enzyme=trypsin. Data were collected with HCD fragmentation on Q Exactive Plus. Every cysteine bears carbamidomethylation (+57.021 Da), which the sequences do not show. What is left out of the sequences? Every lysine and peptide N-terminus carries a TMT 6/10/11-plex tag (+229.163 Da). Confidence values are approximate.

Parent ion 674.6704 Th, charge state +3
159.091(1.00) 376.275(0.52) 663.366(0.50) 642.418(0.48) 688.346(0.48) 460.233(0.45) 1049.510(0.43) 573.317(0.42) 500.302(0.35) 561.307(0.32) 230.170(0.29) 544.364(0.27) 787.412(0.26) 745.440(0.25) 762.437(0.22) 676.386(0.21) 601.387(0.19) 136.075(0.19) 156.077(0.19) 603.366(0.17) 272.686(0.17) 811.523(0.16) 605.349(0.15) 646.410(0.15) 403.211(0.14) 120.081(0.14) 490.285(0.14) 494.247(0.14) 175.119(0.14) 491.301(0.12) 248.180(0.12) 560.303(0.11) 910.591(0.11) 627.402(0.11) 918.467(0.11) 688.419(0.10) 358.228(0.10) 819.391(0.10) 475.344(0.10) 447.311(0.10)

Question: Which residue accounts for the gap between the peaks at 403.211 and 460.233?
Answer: That is a gap of 57.022, so it matches glycine (G) (residue mass 57.021).

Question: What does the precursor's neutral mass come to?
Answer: 2020.989 Da, the result of (m/z minus 1.00728) times 3.

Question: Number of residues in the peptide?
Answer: A total of 16 residues.

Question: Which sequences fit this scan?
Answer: QAAYVGDDWVDIGPMR, secure, 99%

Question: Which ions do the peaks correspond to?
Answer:
imm(Y) 136.075
imm(W) 159.091
y1 175.119
intact tag 230.170
b1 358.228
y3 403.211
y4 460.233
b3 500.302
y5 573.317
b4 663.366
y6 688.346
b5 762.437
y7 787.412
b8 1049.510

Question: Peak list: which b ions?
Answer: b1, b3, b4, b5 and b8.

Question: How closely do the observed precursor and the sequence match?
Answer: The calculated m/z equals 674.6699; accordingly, the error equals +0.7 ppm.

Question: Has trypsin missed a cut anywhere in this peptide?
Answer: The peptide contains none.